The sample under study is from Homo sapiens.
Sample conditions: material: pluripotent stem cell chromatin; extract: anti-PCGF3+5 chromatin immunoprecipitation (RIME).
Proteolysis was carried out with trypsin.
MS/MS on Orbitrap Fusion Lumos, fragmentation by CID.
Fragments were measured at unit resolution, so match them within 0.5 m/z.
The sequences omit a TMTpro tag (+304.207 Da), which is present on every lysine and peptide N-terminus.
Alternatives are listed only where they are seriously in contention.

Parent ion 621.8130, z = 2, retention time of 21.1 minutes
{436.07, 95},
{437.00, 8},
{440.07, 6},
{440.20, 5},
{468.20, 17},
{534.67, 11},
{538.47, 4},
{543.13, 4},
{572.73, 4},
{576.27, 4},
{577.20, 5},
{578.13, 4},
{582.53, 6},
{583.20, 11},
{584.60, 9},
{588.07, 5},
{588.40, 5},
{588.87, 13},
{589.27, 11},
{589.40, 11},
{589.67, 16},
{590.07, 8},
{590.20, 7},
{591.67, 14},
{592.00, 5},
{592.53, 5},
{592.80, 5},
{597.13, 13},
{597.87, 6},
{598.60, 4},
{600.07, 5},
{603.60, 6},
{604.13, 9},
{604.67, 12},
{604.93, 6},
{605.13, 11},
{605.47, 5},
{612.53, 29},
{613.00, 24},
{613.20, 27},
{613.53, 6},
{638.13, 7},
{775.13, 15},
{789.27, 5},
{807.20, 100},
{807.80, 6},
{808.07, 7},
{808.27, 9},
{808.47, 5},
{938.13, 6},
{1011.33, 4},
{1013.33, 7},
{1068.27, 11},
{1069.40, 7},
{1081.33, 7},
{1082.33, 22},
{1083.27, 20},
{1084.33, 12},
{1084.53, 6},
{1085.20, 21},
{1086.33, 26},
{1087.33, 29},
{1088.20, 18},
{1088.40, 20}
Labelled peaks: 436.07 -> y3 | 437.00 -> y3 isotope | 440.07 -> a1 | 468.20 -> b1 | 534.67 -> b6++ | 577.20 -> a2 | 605.13 -> b2 | 612.53 -> p-H2O++ | 638.13 -> y5 | 775.13 -> y6 | 789.27 -> b4-H2O | 807.20 -> b4 | 1068.27 -> b6 | 1069.40 -> b6 isotope
Candidate peptides: {"YHSDFNR": "likely, 70%", "none of these": "long shot, 30%"}
Neutral mass: 1241.611 Da